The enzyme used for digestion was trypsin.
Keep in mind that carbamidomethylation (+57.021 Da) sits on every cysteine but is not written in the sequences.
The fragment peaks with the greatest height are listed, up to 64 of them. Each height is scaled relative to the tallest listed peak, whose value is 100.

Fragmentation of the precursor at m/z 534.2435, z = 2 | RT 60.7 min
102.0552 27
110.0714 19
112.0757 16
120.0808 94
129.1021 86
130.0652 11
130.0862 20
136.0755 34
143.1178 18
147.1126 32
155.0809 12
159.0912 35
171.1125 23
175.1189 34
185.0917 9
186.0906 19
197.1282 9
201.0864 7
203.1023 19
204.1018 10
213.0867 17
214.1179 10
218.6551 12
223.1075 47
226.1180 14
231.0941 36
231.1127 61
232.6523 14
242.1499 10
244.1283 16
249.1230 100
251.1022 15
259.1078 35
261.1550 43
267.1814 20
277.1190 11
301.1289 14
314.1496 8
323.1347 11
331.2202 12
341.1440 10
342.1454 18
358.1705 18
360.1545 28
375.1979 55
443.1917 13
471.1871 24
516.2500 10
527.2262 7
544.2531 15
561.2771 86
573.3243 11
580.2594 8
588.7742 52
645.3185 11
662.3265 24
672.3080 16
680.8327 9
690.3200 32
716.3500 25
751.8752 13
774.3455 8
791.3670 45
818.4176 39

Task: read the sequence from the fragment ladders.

The neutral mass is 1066.472 Da for the 2+ precursor at m/z 534.2435.

y ions read from the C-terminal end; the starting point is water plus a proton (19.018):
y1 147.1126: +128.0948 = K
y2 261.1550: +114.0424 = N
y3 375.1979: +114.0429 = N
y4 561.2771: +186.0792 = W
y5 690.3200: +129.0429 = E
y6 791.3670: +101.0470 = T
How far from the last y ion to MH+? 276.11 = a gap (could be E + F, in either order)

The steps fix [276.11 Da]TEWNNK, where a mass stands for residues that they leave open.

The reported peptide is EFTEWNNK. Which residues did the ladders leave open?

The gap of 276.11 is EF, calculated 276.111.
Total: 1066.472 Da calculated, 1066.472 Da from the precursor.

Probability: 0.99
Peak annotations: 102.06 is a1; 120.08 is imm. F; 129.10 is y1-H2O; 130.09 is y1-NH3; 147.11 is y1; 159.09 is imm. W; 244.13 is y2-NH3; 249.12 is a2; 259.11 is b2-H2O; 261.16 is y2; 277.12 is b2; 301.13 is internal-WN; 358.17 is y3-NH3; 360.15 is b3-H2O; 375.20 is y3; 544.25 is y4-NH3; 561.28 is y4; 672.31 is y5-H2O; 690.32 is y5; 774.35 is y6-NH3; 791.37 is y6